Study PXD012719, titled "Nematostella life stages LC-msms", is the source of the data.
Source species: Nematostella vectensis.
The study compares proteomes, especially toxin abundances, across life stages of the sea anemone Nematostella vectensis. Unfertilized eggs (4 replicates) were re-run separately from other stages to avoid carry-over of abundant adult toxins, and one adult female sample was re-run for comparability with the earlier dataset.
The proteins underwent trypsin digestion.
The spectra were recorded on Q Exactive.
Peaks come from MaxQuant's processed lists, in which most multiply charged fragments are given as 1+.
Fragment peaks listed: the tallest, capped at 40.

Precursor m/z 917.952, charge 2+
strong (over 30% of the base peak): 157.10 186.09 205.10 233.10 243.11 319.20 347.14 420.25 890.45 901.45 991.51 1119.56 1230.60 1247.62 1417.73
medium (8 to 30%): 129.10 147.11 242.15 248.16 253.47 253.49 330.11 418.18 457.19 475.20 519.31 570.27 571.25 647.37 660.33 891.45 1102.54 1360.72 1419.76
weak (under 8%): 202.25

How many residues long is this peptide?
It has 17 residues.

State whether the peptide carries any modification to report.
No.

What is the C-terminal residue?
K = lysine.

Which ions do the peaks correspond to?
y1	147.11
y2	248.16
y3	319.20
y4	420.25
y5	519.31
y6	647.37
y8	890.45
y9	991.51
y10	1119.56
y11	1247.62
y12	1360.72
y13	1417.73
b2	233.10
b3	347.14
b4	418.18
b5	475.20
y1-H2O	129.10
y10-NH3	1102.54
y11-NH3	1230.60
b3-NH3	330.11
b5-H2O	457.19
b6-H2O	570.27
b6-NH3	571.25
a2	205.10
int(NA)	186.09
int(LQ)	242.15
int(NAG)	243.11

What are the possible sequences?
#1 TMNAGLQQTNEQVTATK	99%